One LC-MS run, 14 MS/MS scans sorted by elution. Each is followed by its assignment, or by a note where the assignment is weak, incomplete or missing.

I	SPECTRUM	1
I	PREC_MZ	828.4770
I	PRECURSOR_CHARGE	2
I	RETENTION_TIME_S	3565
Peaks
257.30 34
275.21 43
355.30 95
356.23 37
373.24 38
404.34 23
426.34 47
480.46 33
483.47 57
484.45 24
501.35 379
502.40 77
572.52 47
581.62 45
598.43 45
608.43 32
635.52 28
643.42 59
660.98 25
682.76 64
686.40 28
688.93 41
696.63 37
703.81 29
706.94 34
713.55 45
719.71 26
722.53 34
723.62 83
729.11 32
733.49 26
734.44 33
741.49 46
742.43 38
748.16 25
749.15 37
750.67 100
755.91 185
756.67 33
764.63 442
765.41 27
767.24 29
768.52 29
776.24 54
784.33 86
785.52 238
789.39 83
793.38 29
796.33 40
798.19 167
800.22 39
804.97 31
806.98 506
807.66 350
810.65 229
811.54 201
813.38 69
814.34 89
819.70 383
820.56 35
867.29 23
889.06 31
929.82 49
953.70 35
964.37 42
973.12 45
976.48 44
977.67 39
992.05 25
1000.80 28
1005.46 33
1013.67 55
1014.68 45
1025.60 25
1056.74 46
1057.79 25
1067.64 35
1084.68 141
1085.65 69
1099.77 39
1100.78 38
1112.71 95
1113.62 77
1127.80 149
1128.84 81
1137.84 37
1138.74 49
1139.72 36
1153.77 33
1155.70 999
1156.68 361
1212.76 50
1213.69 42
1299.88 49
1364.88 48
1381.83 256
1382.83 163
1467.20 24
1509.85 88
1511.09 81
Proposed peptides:
1. (+43.01)-ISLSIRATQAAPEKK	fairly confident
Modifications: carbamylation on the N-terminus
Monoisotopic mass: 1654.9366 Da
Precursor error: +1.7 ppm
Bond coverage: 11 of 14
Source protein: General stress protein 13 (yugI, P80870)
Interpreted peaks: y2 = 275.21; y3 = 404.34; y4 = 501.35; y5 = 572.52; y6 = 643.42; y11 = 1212.76; y12 = 1299.88; y13^2 = 706.94; y14^2 = 750.67; b6 = 713.55; b9 = 1013.67; b10 = 1084.68; b11 = 1155.70; b13 = 1381.83; b14 = 1509.85; y2-H2O = 257.30; b4-H2O = 426.34; b10-NH3 = 1067.64; b11-NH3 = 1138.74; parent-H2O^2 = 819.70; y4 13C = 502.40; b9 13C = 1014.68; b10 13C = 1085.65; b11-NH3 13C = 1139.72; b11 13C = 1156.68; y11 13C = 1213.69; b13 13C = 1382.83

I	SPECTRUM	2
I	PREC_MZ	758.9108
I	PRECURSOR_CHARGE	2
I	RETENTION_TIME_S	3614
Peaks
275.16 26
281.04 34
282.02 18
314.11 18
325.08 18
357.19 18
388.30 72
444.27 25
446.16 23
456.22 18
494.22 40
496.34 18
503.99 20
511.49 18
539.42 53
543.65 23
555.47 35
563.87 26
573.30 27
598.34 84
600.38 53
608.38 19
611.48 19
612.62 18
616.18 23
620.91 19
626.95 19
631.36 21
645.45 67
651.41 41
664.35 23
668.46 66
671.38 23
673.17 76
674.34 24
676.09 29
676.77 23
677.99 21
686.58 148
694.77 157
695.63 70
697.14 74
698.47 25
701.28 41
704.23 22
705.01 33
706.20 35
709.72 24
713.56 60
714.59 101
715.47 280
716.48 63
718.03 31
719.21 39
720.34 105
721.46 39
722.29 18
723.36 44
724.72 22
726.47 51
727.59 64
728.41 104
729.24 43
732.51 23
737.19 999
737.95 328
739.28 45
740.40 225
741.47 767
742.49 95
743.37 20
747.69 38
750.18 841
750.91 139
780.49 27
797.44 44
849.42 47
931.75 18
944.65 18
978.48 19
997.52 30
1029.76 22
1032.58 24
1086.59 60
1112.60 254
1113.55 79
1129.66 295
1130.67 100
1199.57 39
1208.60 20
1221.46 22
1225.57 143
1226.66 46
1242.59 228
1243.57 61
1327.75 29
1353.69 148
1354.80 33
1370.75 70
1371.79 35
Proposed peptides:
1. (+43.01)-RLLIEEGC(+57.02)DIKK	leaning
Interpreted peaks: y2 = 275.16; y3 = 388.30; y6 = 720.34; y7 = 849.42; b4 = 539.42; b5 = 668.46; b6 = 797.44; b9 = 1129.66; b10 = 1242.59; b11 = 1370.75; b5-NH3 = 651.41; b6-NH3 = 780.49; b8-NH3 = 997.52; b9-NH3 = 1112.60; b10-NH3 = 1225.57; b11-NH3 = 1353.69; parent-H2O^2 = 750.18; y6 13C = 721.46; b9-NH3 13C = 1113.55; b9 13C = 1130.67; b10-NH3 13C = 1226.66; b10 13C = 1243.57; b11-NH3 13C = 1354.80; b11 13C = 1371.79

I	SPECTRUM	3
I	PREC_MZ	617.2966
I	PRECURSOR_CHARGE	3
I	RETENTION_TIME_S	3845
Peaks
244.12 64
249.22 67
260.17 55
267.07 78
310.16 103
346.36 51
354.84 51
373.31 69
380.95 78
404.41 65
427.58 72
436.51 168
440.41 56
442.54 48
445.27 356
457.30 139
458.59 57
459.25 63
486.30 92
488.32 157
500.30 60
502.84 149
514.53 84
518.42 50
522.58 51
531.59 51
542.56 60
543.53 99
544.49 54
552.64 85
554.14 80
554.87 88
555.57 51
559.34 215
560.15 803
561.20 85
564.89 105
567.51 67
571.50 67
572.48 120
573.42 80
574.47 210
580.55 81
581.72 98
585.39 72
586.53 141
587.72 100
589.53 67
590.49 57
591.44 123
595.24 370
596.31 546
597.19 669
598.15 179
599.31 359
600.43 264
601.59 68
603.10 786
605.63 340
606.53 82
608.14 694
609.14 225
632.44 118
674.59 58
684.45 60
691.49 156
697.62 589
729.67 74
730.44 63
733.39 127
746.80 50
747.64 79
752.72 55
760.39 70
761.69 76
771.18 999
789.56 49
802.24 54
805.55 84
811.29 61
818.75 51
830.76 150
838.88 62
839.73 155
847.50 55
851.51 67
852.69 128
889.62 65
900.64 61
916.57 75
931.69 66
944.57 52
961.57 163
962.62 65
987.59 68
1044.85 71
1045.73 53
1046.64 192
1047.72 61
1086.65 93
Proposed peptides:
1. (+43.01)-EHFYIIDEQNNTRK	fairly confident
Modifications: carbamylation on the N-terminus
Monoisotopic mass: 1848.8755 Da
Precursor error: -4.1 ppm
Bond coverage: 11 of 13
Source protein: Sigma-w pathway protein YsdB (ysdB, P94520)
Interpreted peaks: y3 = 404.41; y4 = 518.42; y5 = 632.44; y6 = 760.39; y7^2 = 445.27; y8^2 = 502.84; y9^2 = 559.34; y11^2 = 697.62; y12^2 = 771.18; y12^3 = 514.53; y13^2 = 839.73; y13^3 = 560.15; b2 = 310.16; b3 = 457.30; b5 = 733.39; b7 = 961.57; b13^2 = 852.69; y4-H2O = 500.30; b7 13C = 962.62

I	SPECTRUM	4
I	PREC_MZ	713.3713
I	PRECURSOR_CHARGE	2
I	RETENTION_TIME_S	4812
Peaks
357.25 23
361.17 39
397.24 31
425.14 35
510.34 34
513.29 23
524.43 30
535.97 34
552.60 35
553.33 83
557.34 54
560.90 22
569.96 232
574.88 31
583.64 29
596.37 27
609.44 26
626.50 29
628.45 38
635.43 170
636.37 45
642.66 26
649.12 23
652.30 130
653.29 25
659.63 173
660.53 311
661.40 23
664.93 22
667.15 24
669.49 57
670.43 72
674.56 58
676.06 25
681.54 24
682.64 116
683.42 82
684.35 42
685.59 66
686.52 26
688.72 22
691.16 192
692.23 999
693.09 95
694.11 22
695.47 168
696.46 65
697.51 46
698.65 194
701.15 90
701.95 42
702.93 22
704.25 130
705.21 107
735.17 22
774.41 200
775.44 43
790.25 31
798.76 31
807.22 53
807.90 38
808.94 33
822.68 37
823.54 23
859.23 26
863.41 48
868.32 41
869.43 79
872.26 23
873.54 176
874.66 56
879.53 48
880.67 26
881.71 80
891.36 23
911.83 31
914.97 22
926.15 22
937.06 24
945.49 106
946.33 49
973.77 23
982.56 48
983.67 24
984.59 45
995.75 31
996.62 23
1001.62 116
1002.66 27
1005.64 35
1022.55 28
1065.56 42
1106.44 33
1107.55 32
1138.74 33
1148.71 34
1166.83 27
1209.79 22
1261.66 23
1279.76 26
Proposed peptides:
1. (+43.01)-LMHQVGC(+57.02)PVTIK	fairly confident
Modifications: carbamylation on the N-terminus and carbamidomethylation on C7
Monoisotopic mass: 1424.7268 Da
Precursor error: +0.9 ppm
Bond coverage: 7 of 11
Source protein: Homoserine dehydrogenase (hom, P19582)
Interpreted peaks: y5 = 557.34; y7 = 774.41; y8 = 873.54; y9 = 1001.62; y10^2 = 569.96; b3 = 425.14; b4 = 553.33; b5 = 652.30; b7 = 869.43; b9 = 1065.56; b11 = 1279.76; y9-NH3 = 984.59; b11-H2O = 1261.66; a3 = 397.24; b5-NH3 or y11^2 = 635.43; parent-H2O^2 = 704.25; b5 13C = 653.29; y7 13C = 775.44; y8 13C = 874.66; y9 13C = 1002.66

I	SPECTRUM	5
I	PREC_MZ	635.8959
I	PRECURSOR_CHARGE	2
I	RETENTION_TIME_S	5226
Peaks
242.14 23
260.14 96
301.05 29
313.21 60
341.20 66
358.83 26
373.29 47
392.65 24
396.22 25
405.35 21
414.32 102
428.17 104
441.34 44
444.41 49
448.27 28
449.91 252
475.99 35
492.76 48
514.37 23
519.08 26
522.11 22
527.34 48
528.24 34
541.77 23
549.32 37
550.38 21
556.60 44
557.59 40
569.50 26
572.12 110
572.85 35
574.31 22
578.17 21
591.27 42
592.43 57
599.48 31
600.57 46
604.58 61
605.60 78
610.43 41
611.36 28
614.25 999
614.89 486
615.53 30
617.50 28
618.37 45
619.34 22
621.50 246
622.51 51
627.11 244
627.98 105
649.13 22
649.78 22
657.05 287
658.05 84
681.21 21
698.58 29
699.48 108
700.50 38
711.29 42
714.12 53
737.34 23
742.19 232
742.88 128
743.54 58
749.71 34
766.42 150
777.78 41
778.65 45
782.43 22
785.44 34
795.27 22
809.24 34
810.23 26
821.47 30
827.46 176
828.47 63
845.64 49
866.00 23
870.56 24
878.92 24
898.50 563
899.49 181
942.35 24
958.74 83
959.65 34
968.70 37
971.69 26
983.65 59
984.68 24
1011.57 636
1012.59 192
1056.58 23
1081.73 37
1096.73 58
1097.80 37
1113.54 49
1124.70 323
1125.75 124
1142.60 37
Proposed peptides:
1. (+43.01)-IRLTTAQALIK	fairly confident
Modifications: carbamylation on the N-terminus
Monoisotopic mass: 1269.7769 Da
Precursor error: +0.3 ppm
Bond coverage: 7 of 10
Source protein: 3D-(3,5/4)-trihydroxycyclohexane-1,2-dione hydrolase (iolD, P42415)
Interpreted peaks: y2 = 260.14; y3 = 373.29; y4 = 444.41; y9 = 958.74; b2 = 313.21; b4 = 527.34; b6 = 699.48; b7 = 827.46; b8 = 898.50; b8^2 = 449.91; b9 = 1011.57; b10 = 1124.70; y2-H2O = 242.14; b5-H2O = 610.43; b7^2 or y8-H2O^2 = 414.32; parent-H2O^2 = 627.11; b6 13C = 700.50; b8 13C = 899.49; y9 13C = 959.65; b9 13C = 1012.59; b10 13C = 1125.75

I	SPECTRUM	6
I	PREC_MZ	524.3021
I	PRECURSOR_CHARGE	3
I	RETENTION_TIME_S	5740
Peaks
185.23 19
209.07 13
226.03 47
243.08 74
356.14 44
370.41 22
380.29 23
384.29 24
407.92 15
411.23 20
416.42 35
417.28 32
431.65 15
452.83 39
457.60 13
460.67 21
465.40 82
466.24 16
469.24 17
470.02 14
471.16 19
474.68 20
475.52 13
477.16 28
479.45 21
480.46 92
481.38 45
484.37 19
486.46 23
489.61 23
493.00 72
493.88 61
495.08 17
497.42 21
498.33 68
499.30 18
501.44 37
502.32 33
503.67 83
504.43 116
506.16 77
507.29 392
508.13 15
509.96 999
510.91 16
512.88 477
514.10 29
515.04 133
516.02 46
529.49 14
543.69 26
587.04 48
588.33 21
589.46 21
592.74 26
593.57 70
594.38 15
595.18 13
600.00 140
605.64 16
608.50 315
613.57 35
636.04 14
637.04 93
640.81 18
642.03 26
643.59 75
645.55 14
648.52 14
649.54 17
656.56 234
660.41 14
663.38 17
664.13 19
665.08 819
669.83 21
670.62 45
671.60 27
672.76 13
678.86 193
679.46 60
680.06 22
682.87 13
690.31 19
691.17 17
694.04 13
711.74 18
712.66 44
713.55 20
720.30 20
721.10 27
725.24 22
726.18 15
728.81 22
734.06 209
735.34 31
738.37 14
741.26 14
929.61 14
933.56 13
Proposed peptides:
1. NQIK(+43.01)DGLTEILRK	leaning
Interpreted peaks: y3 = 416.42; y6^2 = 380.29; y8^2 = 465.40; y10^2 = 608.50; y11^2 = 665.08; b2 = 243.08; b3 = 356.14; y12-H2O^3 = 480.46; b9-H2O^2 = 512.88

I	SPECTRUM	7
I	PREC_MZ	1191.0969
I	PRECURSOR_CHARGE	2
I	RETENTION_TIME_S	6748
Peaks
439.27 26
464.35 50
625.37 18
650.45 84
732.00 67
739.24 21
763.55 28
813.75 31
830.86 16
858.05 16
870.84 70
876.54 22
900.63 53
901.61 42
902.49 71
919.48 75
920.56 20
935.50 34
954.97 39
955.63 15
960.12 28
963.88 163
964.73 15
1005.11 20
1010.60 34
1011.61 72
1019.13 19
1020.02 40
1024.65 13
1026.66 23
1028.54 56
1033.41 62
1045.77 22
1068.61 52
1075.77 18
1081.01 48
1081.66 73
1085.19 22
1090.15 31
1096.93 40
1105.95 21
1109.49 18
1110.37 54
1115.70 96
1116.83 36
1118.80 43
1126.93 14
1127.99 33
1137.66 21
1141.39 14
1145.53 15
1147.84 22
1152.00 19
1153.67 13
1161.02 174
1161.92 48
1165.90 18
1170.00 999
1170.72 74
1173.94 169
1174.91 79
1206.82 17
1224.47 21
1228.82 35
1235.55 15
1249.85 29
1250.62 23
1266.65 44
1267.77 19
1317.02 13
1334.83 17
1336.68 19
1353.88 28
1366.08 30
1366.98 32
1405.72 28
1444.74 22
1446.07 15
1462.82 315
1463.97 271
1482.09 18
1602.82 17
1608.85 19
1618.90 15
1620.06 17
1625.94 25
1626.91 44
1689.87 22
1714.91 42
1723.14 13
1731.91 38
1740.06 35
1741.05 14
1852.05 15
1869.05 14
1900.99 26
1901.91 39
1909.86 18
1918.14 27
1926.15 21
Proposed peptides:
1. (+43.01)-GLIEGENYPHLSQHIGEFLGK	tentative
Interpreted peaks: y4 = 464.35; y6 = 650.45; y7 = 763.55; y8 = 900.63; y9 = 1028.54; y10 = 1115.70; y11 = 1228.82; y13 = 1462.82; y13^2 = 732.00; y14 = 1625.94; y15 = 1740.06; y17 = 1926.15; y17^2 = 963.88; b8 = 919.48; b11 = 1266.65; b15 = 1731.91; y9-H2O = 1010.60; y9-NH3 = 1011.61; y13-H2O = 1444.74; b8-NH3 = 902.49; b15-NH3 = 1714.91; b17-NH3 = 1900.99; b8 13C = 920.56; y10 13C = 1116.83; b11 13C = 1267.77; y13 13C = 1463.97; y15 13C = 1741.05

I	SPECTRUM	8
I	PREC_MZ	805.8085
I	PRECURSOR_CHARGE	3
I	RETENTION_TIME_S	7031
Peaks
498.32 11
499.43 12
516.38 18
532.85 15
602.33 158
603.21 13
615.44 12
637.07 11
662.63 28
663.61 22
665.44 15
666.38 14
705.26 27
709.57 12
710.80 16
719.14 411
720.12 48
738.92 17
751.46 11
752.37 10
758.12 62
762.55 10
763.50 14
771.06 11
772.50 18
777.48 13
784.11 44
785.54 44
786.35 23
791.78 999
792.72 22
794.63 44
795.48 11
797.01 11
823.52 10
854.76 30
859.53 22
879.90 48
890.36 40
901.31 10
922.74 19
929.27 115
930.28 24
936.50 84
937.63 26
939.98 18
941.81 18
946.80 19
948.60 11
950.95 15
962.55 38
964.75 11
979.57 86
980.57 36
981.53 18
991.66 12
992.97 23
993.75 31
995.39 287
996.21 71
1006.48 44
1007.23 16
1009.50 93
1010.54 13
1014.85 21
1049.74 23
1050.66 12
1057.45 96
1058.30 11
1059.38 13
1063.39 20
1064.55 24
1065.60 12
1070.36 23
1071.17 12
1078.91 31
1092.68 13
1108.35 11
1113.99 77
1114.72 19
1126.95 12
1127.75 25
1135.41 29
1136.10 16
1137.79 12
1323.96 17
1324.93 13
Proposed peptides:
1. (+43.01)-TGPKPIAVGDLPVSVRGLVQQIK	leaning
Interpreted peaks: y7 = 785.54; y10 = 1127.75; y12^2 = 662.63; y13^2 = 719.14; y16^2 = 854.76; y19^2 = 995.39; b10 = 979.57; b20^2 = 1014.85; b21^2 = 1078.91; b22^2 = 1135.41; b10-NH3 = 962.55; y7 13C = 786.35; b10 13C = 980.57

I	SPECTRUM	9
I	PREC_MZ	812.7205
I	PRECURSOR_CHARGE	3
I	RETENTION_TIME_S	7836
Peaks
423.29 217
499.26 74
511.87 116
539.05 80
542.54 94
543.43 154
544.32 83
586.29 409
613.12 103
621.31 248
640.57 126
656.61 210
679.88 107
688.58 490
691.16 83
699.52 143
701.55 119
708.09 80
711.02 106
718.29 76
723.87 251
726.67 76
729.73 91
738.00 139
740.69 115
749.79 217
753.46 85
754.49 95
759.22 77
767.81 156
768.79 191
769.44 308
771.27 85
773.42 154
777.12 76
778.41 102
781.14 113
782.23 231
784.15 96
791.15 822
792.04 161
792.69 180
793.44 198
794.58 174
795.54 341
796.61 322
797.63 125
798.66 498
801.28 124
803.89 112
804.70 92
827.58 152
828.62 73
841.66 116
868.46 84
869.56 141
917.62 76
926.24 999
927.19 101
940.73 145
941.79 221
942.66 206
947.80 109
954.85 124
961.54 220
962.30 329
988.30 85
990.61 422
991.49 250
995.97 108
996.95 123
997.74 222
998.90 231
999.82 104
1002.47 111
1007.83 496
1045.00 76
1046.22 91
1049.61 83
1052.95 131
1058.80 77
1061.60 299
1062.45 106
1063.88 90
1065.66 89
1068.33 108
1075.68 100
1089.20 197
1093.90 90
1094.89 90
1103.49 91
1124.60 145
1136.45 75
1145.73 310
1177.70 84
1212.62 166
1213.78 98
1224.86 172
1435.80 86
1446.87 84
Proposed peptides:
1. (+57.02)-WALDPNNESQYAYQLYYIK	leaning
Interpreted peaks: y3 = 423.29; y4 = 586.29; y5 = 699.52; y6 = 827.58; y7 = 990.61; y9^2 = 613.12; y15^2 = 947.80; b6 = 754.49; b7 = 868.46; b8^2 = 499.26; b10 = 1212.62; b11^2 = 688.58; b12^2 = 723.87; b14^2 = 869.56; b15^2 = 926.24; b16^2 = 1007.83; b17^2 = 1089.20; b18^2 = 1145.73; b18-H2O^2 = 1136.45; y8 or y17^2 = 1061.60; y6 13C = 828.62; y7 13C = 991.49; b10 13C = 1213.78

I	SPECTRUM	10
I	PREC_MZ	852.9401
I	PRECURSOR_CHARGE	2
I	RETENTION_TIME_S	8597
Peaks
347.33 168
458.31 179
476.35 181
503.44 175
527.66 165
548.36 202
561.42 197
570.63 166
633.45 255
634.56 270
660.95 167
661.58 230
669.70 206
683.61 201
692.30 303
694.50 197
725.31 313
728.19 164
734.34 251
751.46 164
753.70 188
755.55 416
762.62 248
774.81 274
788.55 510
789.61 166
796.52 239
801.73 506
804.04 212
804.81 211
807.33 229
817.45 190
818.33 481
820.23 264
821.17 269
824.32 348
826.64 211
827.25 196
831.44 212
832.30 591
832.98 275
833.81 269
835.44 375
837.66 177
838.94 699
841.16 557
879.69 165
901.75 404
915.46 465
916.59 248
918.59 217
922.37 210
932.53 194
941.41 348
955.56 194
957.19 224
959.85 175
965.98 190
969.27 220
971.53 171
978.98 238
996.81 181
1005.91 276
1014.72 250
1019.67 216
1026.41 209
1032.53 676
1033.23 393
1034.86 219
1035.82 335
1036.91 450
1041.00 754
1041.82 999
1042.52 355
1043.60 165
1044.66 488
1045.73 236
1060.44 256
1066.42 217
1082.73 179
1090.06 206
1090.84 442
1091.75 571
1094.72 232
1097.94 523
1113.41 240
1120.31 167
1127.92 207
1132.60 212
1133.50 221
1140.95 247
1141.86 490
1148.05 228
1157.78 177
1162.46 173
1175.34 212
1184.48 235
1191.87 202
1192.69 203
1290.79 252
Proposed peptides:
1. (+43.01)-LIYDIENPEVEISK	doubtful
Interpreted peaks: y3 = 347.33; y4 = 476.35; y7 = 801.73; y8 = 915.46; y9 = 1044.66; y10 = 1157.78; b4 = 548.36; b5 = 661.58; a5 = 633.45; y8^2 or y4-H2O = 458.31; y8 13C = 916.59; y9 13C = 1045.73

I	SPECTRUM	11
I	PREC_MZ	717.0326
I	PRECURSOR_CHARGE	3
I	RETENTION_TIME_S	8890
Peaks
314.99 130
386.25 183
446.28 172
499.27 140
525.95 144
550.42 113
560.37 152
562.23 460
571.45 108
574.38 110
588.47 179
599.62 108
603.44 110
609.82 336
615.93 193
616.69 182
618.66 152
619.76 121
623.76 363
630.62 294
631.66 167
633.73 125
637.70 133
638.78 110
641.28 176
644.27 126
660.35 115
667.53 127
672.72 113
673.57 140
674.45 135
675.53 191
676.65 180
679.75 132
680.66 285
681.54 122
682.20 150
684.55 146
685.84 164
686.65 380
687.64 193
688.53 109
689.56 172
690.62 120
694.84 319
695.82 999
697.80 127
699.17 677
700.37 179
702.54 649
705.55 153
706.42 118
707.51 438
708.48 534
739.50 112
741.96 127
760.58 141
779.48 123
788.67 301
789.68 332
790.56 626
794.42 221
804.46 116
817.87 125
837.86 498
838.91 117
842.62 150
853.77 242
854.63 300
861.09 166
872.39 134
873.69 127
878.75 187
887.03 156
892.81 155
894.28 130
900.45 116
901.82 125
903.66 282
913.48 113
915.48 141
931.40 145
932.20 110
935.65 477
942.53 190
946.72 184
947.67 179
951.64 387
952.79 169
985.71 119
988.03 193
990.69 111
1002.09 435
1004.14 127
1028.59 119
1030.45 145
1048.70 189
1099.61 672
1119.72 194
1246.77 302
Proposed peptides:
1. (+43.01)-VYEDEHVLAFLDISQVTK	fairly confident
Modifications: carbamylation on the N-terminus
Monoisotopic mass: 2148.0739 Da
Precursor error: +1.0 ppm
Bond coverage: 12 of 17
Source protein: Protein hit (hit, O07513)
Interpreted peaks: y5 = 562.23; y6 = 675.53; y7 = 790.56; y8 = 903.66; y9^2 = 525.95; y12^2 = 667.53; y17^2 = 1004.14; b7 = 915.48; b8 = 1028.59; b9 = 1099.61; b10 = 1246.77; b10^2 = 623.76; b11^2 = 680.66; b13^2 = 794.42; b14^2 = 837.86; b16^2 = 951.64; b17^2 = 1002.09; b4 or b9^2 = 550.42

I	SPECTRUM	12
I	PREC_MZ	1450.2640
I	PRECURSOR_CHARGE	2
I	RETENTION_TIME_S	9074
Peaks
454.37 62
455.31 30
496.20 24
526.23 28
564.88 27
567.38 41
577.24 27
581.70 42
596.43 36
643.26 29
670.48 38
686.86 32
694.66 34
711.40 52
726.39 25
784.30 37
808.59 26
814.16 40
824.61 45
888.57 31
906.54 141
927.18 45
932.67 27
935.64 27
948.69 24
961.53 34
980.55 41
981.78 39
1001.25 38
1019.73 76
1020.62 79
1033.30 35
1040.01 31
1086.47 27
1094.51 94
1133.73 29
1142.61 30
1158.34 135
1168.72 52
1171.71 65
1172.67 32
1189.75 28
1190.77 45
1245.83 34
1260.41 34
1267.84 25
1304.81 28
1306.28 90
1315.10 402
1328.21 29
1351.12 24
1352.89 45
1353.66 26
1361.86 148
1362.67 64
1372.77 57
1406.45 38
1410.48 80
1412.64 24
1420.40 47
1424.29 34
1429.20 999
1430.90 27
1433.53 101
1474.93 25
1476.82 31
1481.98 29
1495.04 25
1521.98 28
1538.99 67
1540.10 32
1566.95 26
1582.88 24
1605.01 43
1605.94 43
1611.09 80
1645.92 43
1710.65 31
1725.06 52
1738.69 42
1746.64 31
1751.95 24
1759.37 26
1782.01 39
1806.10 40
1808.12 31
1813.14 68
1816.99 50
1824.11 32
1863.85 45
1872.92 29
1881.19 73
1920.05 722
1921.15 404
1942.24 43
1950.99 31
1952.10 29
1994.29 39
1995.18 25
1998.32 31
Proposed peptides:
1. (+43.01)-IDLSLKPGLPAFQDTAAVLAEEMAVEK	leaning
Interpreted peaks: y8 = 906.54; y9 = 1019.73; y11 = 1189.75; y13 = 1361.86; y14 = 1476.82; y15 = 1605.01; y16 = 1751.95; y18 = 1920.05; y21^2 = 1094.51; y22^2 = 1158.34; y25^2 = 1315.10; b14 = 1538.99; b17 = 1782.01; b18 = 1881.19; b19 = 1994.29; y8-H2O = 888.57; y11-H2O = 1171.71; y17-NH3 = 1806.10; b4-H2O = 454.37; b5-H2O = 567.38; b14-NH3 = 1521.98; a12 = 1267.84; y13 13C = 1362.67; b14 13C = 1540.10; y15 13C = 1605.94; y18 13C = 1921.15; b19 13C = 1995.18

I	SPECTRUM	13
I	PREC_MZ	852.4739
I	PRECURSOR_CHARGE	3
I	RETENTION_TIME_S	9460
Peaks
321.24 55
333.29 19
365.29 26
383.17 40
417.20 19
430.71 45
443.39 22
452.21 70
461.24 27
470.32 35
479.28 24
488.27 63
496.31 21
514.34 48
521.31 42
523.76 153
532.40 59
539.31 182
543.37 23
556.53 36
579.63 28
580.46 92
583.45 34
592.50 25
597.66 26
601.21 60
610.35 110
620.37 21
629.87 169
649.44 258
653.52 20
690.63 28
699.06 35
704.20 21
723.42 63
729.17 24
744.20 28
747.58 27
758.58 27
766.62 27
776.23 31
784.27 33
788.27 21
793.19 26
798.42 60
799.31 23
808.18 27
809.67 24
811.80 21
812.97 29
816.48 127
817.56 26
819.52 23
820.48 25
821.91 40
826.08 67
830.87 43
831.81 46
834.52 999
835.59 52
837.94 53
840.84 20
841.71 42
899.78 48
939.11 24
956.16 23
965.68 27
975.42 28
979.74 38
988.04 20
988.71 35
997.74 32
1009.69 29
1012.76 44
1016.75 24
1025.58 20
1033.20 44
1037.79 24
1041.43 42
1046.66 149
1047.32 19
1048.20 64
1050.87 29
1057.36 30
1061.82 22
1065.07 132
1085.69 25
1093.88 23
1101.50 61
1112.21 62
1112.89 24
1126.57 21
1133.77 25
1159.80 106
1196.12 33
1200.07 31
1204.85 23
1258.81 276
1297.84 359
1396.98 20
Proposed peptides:
1. (+57.02)-RFSIEGLDALVPVLDDIIAQSVK	leaning
Interpreted peaks: y5 = 532.40; y7 = 758.58; y9 = 988.71; y12 = 1297.84; y12^2 = 649.44; y13 = 1396.98; y13^2 = 699.06; b9 = 1046.66; b9^2 = 523.76; b10 = 1159.80; b10^2 = 580.46; b11 = 1258.81; b11^2 = 629.87; b17^2 = 956.16; b19^2 = 1048.20; b20^2 = 1112.21; y4-H2O = 443.39; b4-H2O = 543.37

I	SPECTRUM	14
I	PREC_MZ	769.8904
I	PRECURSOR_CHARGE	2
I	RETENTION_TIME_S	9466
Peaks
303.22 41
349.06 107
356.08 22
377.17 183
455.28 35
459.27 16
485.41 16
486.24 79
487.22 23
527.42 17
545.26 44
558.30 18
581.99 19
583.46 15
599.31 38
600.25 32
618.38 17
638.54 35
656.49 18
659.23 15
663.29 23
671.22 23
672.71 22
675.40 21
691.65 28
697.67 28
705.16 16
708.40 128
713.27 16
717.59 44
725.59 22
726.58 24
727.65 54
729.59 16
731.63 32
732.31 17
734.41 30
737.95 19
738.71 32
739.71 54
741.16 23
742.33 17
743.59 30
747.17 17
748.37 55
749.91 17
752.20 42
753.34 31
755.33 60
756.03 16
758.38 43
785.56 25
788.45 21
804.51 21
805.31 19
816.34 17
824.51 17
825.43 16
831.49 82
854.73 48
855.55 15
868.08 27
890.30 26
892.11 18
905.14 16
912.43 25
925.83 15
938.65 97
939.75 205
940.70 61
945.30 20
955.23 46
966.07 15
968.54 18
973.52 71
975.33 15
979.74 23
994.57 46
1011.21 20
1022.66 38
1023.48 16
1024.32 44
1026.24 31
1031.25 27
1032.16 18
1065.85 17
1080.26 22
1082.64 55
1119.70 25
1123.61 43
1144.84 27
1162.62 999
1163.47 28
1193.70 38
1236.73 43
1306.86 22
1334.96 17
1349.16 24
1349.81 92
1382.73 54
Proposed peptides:
1. (+43.01)-MKALIYSDDRAGR	doubtful
Interpreted peaks: y8 = 939.75; y7-H2O = 758.38; y8 13C = 940.70

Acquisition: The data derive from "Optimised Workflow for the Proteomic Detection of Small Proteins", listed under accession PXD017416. The sample was prepared from Bacillus subtilis subsp. subtilis str. 168. Protease used: trypsin. Method used for fragmentation: CID. Fragments were measured at unit resolution, so match them within 0.5 m/z.